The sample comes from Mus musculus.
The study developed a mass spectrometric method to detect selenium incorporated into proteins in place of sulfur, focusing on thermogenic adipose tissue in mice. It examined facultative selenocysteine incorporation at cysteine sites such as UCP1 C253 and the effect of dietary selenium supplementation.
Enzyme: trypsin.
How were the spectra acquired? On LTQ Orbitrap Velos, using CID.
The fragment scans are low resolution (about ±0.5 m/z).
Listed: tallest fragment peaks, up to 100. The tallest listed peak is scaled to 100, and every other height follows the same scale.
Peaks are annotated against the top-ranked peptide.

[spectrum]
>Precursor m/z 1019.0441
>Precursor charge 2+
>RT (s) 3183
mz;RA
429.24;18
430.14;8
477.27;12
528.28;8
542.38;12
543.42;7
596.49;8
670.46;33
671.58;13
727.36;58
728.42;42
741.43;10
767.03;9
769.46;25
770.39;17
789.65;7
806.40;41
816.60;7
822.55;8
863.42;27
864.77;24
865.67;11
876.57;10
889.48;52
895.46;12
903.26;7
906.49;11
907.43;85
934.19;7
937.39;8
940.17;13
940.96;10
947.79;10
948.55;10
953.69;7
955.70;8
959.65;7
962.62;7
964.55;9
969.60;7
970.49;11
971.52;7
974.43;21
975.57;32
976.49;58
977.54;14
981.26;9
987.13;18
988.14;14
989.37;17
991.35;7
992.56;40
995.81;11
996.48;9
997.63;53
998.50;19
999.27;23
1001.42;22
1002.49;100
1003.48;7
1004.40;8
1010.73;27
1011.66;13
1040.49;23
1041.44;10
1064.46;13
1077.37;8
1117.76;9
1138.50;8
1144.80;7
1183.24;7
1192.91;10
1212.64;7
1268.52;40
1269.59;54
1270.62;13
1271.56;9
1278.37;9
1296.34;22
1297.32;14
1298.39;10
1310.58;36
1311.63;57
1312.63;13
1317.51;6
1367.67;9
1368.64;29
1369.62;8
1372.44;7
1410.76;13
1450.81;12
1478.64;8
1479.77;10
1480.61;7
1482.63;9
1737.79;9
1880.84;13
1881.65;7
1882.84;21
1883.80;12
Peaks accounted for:
477.27: y2 +TK[TMT6plex]
727.36: y4 +SY
1040.49: y7 +PTD
1268.52: y8 +C[Nethylmaleimide]
1367.67: y9 +V
429.24: b3 +[TMT6plex]-AGA
542.38: b4 +L
670.46: b5 +Q
769.46: b6 +V
997.63: b7 +C[Nethylmaleimide]
1310.58: b10 +PTD
1478.64: y10-NH3
741.43: a6
671.58: b5 13C
998.50: b7 13C
1041.44: y7 13C
Peptide call: [TMT6plex]-AGALQVC[Nethylmaleimide]PTDSYTK[TMT6plex]
Estimated confidence: 99%
Mods: a TMT 6/10/11-plex tag on the N-terminus, N-ethylmaleimide on C7 and a TMT 6/10/11-plex tag on K14; Calculated monoisotopic mass: 2036.0654 Da; From protein: Talin-2 (Tln2, Q71LX4); Position in protein: 1846-1859; Organism: Mus musculus; Observed mass: 2036.074 Da